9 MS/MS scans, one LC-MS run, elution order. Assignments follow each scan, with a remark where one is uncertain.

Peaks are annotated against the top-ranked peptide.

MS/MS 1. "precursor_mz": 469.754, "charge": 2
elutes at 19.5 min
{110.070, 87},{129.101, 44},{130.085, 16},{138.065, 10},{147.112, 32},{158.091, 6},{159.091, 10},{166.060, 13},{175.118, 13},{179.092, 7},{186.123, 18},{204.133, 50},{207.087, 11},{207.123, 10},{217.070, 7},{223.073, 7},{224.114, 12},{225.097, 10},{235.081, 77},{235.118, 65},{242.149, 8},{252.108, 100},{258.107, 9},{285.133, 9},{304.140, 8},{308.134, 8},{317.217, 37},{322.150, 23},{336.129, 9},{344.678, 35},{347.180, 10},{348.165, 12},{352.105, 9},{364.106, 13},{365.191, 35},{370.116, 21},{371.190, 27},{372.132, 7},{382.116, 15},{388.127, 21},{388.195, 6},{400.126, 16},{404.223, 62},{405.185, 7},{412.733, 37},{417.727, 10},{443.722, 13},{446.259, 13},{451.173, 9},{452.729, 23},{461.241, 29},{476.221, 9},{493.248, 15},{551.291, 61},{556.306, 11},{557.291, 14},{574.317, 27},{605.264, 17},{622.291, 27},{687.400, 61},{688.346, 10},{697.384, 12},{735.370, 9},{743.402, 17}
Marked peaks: 110.070 immonium H, 129.101 y(1)-H2O, 130.085 y(1)-NH3, 147.112 y(1), 186.123 y(2)-H2O, 204.133 y(2), 224.114 a(2), 235.081 b(2)-NH3, 242.149 int. IQ, 252.108 b(2), 258.107 int. QE, 317.217 y(3), 347.180 b(3)-H2O, 348.165 b(3)-NH3, 365.191 b(3), 371.190 int. IQE, 404.223 y(7)-NH3++, 412.733 y(7)++, 446.259 y(4), 461.241 prec-NH3++, 476.221 b(4)-NH3, 493.248 b(4), 556.306 y(5)-H2O, 557.291 y(5)-NH3, 574.317 y(5), 605.264 b(5)-NH3, 622.291 b(5), 687.400 y(6), 735.370 b(6)
Hits: {"NHIQELGK": "secure, 99%"}
Modified residues: none
Cleavages seen: 7 of 7
Protein's organism: Flavobacterium johnsoniae
Stretches of unproven order: none

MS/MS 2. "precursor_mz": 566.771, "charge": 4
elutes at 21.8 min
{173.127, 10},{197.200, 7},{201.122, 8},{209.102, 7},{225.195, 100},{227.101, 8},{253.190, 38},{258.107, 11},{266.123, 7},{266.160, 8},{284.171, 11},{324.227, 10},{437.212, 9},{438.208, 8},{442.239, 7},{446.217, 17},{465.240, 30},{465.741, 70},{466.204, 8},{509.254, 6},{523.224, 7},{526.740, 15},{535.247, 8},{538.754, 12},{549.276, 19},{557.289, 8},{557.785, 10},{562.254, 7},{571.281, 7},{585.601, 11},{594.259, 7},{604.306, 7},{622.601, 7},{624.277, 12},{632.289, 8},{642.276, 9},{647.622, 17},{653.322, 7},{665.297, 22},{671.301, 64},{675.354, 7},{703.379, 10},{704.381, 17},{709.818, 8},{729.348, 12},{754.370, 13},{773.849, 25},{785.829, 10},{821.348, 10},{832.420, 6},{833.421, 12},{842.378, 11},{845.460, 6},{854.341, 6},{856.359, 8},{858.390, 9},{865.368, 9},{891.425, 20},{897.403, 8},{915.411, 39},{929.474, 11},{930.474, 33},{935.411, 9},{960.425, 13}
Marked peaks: 209.102 int. AH, 225.195 a(2), 253.190 b(2), 258.107 int. AAD, 266.123 int. AHG, 266.160 y(2)-H2O, 284.171 y(2), 324.227 b(3), 442.239 y(4), 526.740 y(10)++, 562.254 y(11)++, 571.281 y(5), 585.601 y(18)+++, 632.289 y(13)-H2O++, 647.622 y(20)+++, 671.301 y(21)+++, 709.818 y(14)++, 729.348 y(7), 773.849 y(16)++, 842.378 y(17)++, 858.390 y(8), 897.403 y(9)-H2O, 915.411 y(9), 935.411 y(19)++
Hits: {"(+26)-ILAADAHGAHGTAHGESAEASHK": "favoured, 65%", "something unlisted": "outside chance, 35%"}

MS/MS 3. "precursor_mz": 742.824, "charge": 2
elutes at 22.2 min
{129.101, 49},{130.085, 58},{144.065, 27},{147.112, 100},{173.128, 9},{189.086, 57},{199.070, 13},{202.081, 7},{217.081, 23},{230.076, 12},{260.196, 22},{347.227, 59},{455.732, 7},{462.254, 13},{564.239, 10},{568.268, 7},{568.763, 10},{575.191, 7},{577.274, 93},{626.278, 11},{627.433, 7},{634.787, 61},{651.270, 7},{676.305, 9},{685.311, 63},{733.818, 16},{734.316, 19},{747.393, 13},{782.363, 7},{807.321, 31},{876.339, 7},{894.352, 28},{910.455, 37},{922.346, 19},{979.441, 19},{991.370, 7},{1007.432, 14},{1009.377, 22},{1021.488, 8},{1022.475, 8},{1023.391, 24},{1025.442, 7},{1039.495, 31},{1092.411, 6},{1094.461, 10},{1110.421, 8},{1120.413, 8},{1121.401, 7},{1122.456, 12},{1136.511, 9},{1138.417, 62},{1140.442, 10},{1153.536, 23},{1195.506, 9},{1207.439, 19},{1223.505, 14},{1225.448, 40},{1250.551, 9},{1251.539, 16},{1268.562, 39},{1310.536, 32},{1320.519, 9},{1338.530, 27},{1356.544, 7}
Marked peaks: 129.101 y(1)-H2O, 130.085 y(1)-NH3, 147.112 y(1), 189.086 a(2), 199.070 b(2)-H2O, 202.081 int. N(deam)N-CO, 217.081 b(2), 230.076 int. N(deam)N, 260.196 y(2), 347.227 y(3), 455.732 y(7)++, 462.254 y(4), 564.239 int. YRED, 568.268 y(9)-H2O++, 568.763 y(9)-NH3++, 575.191 b(5), 577.274 y(9)++, 626.278 y(10)-NH3++, 634.787 y(10)++, 676.305 y(11)-H2O++, 685.311 y(11)++, 733.818 prec-H2O++, 734.316 prec-NH3++, 747.393 y(6), 876.339 b(7)-H2O, 894.352 b(7), 910.455 y(7), 1021.488 y(8)-H2O, 1022.475 y(8)-NH3, 1023.391 b(8), 1039.495 y(8), 1110.421 a(9), 1120.413 b(9)-H2O, 1121.401 b(9)-NH3, 1136.511 y(9)-NH3, 1138.417 b(9), 1153.536 y(9), 1207.439 b(10)-H2O, 1225.448 b(10), 1250.551 y(10)-H2O, 1251.539 y(10)-NH3, 1268.562 y(10), 1310.536 a(11), 1320.519 b(11)-H2O, 1338.530 b(11)
Hits: {"DTN(deam)NEYREDSLK": "secure, 99%"}
Modified residues: deamidation on N3
Cleavages seen: 11 of 11
Protein's organism: Flavobacterium johnsoniae
Stretches of unproven order: none

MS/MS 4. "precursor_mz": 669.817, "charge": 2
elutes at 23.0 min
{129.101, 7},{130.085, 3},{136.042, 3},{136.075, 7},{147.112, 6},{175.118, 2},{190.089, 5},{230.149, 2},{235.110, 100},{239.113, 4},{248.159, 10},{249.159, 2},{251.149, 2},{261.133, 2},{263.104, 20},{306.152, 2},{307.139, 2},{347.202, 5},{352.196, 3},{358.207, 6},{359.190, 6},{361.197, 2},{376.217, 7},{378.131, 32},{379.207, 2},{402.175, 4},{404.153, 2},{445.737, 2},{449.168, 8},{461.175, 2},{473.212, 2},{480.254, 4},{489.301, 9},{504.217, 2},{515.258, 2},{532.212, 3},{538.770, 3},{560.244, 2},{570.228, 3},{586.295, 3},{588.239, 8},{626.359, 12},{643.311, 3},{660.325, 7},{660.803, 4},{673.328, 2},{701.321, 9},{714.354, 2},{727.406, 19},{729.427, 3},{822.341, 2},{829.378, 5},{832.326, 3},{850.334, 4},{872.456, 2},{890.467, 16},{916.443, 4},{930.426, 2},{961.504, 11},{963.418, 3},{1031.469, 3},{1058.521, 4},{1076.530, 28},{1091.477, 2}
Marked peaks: 129.101 y(1)-H2O, 130.085 y(1)-NH3, 136.042 a(1), 136.075 immonium Y, 147.112 y(1), 230.149 y(2)-H2O, 235.110 a(2), 239.113 int. TH, 248.159 y(2), 251.149 int. HI, 263.104 b(2), 352.196 int. THI, 358.207 y(3)-H2O, 359.190 y(3)-NH3, 376.217 y(3), 378.131 b(3), 379.207 int. HIQ, 402.175 int. YTH, 445.737 y(7)++, 449.168 b(4), 473.212 b(8)-H2O++, 480.254 int. THIQ, 489.301 y(4), 515.258 int. YTHI, 538.770 y(9)++, 626.359 y(5), 727.406 y(6), 822.341 a(7), 832.326 b(7)-H2O, 850.334 b(7), 872.456 y(7)-H2O, 890.467 y(7), 961.504 y(8), 963.418 b(8), 1058.521 y(9)-H2O, 1076.530 y(9), 1091.477 b(9)
Hits: {"M(diox)VDAYTHIQTK": "probable, 85%", "something unlisted": "outside chance, 15%"}
Modified residues: dioxidation on M1
Cleavages seen: 9 of 10
Protein's organism: Flavobacterium johnsoniae
Stretches of unproven order: M1-V2

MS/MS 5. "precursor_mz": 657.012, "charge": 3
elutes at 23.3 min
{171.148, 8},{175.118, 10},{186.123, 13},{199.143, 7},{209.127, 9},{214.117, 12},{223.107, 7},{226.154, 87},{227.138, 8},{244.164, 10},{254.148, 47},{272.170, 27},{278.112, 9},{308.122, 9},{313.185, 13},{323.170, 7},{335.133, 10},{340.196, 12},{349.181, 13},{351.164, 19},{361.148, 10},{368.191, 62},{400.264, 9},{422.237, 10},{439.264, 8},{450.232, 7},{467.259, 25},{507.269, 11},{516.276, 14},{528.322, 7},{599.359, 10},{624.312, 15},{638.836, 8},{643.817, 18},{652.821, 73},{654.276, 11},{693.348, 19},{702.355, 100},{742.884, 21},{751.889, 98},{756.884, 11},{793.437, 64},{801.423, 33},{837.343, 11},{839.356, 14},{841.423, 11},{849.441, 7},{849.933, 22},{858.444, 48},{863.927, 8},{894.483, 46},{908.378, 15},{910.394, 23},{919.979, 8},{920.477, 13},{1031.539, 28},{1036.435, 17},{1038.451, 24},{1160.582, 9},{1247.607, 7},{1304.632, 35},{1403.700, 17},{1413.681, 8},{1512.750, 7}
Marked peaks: 171.148 int. VV-CO, 175.118 y(1), 186.123 int. NV-CO, 199.143 int. VV, 214.117 int. NV, 226.154 a(2), 254.148 b(2), 272.170 y(2), 313.185 int. NVV, 340.196 a(3), 351.164 b(3)-NH3, 368.191 b(3), 400.264 y(3), 439.264 a(4), 450.232 b(4)-NH3, 467.259 b(4), 507.269 y(9)-H2O++, 516.276 y(9)++, 528.322 y(4), 599.359 y(5), 624.312 y(11)++, 643.817 y(12)-H2O++, 652.821 y(12)++, 693.348 y(13)-H2O++, 702.355 y(13)++, 742.884 y(14)-H2O++, 751.889 y(14)++, 793.437 y(7), 801.423 y(15)++, 849.441 b(16)++, 849.933 y(16)-NH3++, 858.444 y(16)++, 894.483 y(8), 920.477 b(9)-H2O, 1031.539 y(9), 1160.582 y(10), 1247.607 y(11), 1304.632 y(12), 1403.700 y(13)
Hits: {"(+26)-NLNVVVGSEHTHGAQKPR": "favoured, 65%", "something unlisted": "outside chance, 35%"}

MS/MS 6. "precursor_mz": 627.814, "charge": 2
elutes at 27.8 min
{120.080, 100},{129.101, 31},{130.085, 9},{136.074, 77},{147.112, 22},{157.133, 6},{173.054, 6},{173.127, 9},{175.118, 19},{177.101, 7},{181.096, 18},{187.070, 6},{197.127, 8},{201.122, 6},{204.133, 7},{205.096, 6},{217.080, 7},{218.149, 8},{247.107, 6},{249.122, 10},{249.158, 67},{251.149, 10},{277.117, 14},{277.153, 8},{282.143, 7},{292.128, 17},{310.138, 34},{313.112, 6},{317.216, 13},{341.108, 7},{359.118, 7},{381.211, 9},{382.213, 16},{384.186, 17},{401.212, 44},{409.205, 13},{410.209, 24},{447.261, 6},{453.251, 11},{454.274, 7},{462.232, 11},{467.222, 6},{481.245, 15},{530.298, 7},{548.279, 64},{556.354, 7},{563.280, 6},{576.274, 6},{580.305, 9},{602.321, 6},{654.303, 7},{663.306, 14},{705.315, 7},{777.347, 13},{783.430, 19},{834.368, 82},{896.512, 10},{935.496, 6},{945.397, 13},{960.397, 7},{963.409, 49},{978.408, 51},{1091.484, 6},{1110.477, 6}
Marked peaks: 129.101 y(1)-H2O, 130.085 y(1)-NH3, 147.112 y(1), 173.054 b(2), 204.133 y(2), 317.216 y(3), 341.108 b(4)-H2O, 359.118 b(4), 454.274 y(4), 783.430 y(7), 896.512 y(8), 1091.484 b(11)-NH3
Hits: {"GN(deam)GELSEIHIGK": "probable, 90%"}
Modified residues: deamidation on N2
Cleavages seen: 7 of 11
Protein's organism: Flavobacterium johnsoniae
Stretches of unproven order: G1-N2, G3-E4, S6-I8

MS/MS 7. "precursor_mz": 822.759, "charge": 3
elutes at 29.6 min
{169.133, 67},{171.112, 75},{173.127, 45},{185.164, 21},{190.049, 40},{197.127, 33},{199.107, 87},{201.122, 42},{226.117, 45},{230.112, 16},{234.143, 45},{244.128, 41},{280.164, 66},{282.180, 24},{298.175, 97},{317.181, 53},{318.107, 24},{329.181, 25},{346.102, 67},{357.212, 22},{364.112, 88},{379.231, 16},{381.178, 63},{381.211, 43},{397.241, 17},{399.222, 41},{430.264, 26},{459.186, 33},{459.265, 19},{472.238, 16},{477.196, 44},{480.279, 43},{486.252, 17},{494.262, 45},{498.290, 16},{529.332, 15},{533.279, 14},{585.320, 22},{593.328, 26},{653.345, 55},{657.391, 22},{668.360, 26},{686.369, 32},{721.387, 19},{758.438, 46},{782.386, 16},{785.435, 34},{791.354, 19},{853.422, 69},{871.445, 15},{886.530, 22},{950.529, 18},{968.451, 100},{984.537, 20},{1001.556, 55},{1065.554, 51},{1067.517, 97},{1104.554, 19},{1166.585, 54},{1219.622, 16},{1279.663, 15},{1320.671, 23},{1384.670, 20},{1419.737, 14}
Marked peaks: 171.112 a(2), 199.107 b(2), 234.143 y(2), 280.164 b(3)-H2O, 298.175 b(3), 317.181 y(3)-CH4SO, 329.181 int. TQV, 357.212 int. IDK, 381.178 y(3), 381.211 b(4)-H2O, 397.241 int. PVTV, 399.222 b(4), 430.264 y(4)-CH4SO, 472.238 int. DKEV, 480.279 b(5)-H2O, 486.252 int. IDKE, 494.262 y(4), 498.290 b(5), 529.332 y(5)-CH4SO, 533.279 y(9)++, 593.328 y(5), 657.391 y(6)-CH4SO, 721.387 y(6), 758.438 y(7)-CH4SO, 886.530 y(8)-CH4SO, 950.529 y(8), 1001.556 y(9)-CH4SO, 1065.554 y(9), 1219.622 y(10)-CH4SO, 1320.671 y(11)-CH4SO, 1384.670 y(11), 1419.737 y(12)-CH4SO
Hits: {"TPVTVIDKEVTW(diox)DKTQVIM(ox)SK": "probable, 85%", "something unlisted": "outside chance, 15%"}
Modified residues: dioxidation on W12 and oxidation on M19
Cleavages seen: 12 of 20
Protein's organism: Flavobacterium johnsoniae
Stretches of unproven order: T1-P2, I6-V10, T11-W12, K14-T15, S20-K21

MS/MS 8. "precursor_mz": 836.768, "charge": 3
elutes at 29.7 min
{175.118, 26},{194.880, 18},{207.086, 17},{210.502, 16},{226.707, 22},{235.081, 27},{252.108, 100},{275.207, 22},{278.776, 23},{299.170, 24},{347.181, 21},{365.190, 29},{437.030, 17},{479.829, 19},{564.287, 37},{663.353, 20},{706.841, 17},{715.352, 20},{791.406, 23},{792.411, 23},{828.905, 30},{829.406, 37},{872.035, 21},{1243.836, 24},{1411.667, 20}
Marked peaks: 235.081 b(2)-NH3, 252.108 b(2), 275.207 y(2), 299.170 int. QAV, 347.181 b(3)-H2O, 365.190 b(3), 564.287 b(5), 663.353 b(6), 791.406 b(7), 792.411 b(7) isotope, 828.905 b(15)++, 829.406 b(15)++ isotope, 1411.667 b(13)-NH3
Hits: {"HNLQAVQLHGNESVEFVSELKK picked at isotope +2": "probable, 85%", "something unlisted": "outside chance, 15%"}
Modified residues: none
Cleavages seen: 7 of 21
Protein's organism: Flavobacterium johnsoniae
Stretches of unproven order: H1-N2, Q4-A5, L8-E15, F16-L20

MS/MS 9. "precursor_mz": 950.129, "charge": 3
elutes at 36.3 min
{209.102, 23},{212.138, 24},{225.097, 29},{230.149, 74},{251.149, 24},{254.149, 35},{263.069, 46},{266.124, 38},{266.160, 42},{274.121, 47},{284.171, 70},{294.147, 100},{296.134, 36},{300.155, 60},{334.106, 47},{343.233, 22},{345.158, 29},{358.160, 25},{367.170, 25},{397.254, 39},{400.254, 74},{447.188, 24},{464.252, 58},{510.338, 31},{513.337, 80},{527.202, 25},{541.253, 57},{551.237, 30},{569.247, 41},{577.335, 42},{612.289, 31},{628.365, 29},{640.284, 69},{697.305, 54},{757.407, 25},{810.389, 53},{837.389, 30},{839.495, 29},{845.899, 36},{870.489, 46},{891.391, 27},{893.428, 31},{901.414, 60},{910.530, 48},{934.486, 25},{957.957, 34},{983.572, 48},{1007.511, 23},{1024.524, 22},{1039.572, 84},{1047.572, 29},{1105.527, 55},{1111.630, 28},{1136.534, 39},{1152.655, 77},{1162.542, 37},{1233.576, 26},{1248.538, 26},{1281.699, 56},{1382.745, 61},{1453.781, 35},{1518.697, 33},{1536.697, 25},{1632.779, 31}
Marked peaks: 230.149 y(2)-CH4SO, 266.124 int. HAG, 274.121 b(2), 294.147 y(2), 296.134 int. ASH, 300.155 int. LGE, 343.233 y(3)-CH4SO, 345.158 b(3), 358.160 int. LED, 367.170 int. THQ, 400.254 y(4)-CH4SO, 464.252 y(4), 513.337 y(5)-CH4SO, 541.253 a(5), 551.237 b(5)-H2O, 569.247 b(5), 577.335 y(5), 612.289 a(6), 628.365 y(6)-CH4SO, 640.284 b(6), 697.305 b(7), 757.407 y(7)-CH4SO, 810.389 b(8), 837.389 b(17)++, 870.489 y(8)-CH4SO, 893.428 b(9)-H2O, 901.414 b(18)++, 934.486 y(8), 957.957 b(19)++, 983.572 y(9)-CH4SO, 1024.524 b(10), 1047.572 y(9), 1111.630 y(10)-CH4SO, 1136.534 b(22)++, 1518.697 b(16)-H2O, 1536.697 b(16)
Hits: {"IC(cam)ASHAGLTLGED(-h2o)GATHQILEDIGLM(ox)K": "uncertain, 40%", "IC(cam)ASHAGLTLGEDGAT(-h2o)HQILEDIGLM(ox)K": "outside chance, 25%", "IC(cam)ASHAGLTLGE(-h2o)DGATHQILEDIGLM(ox)K": "outside chance, 20%", "something unlisted": "outside chance, 15%"}
Same sequence; the site is what is uncertain.
Protein's organism: Flavobacterium johnsoniae

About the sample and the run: The analysed material came from Flavobacterium johnsoniae UW101. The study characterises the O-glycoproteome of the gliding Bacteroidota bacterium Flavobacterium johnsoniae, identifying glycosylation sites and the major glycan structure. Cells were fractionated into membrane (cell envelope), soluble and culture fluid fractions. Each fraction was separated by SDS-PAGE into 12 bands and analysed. Conditions of this sample: strain: UW101; material: soluble fraction; extract: SDS-PAGE gel bands, trypsin digest. Digestion was done with trypsin. Data were collected on Orbitrap Fusion Lumos.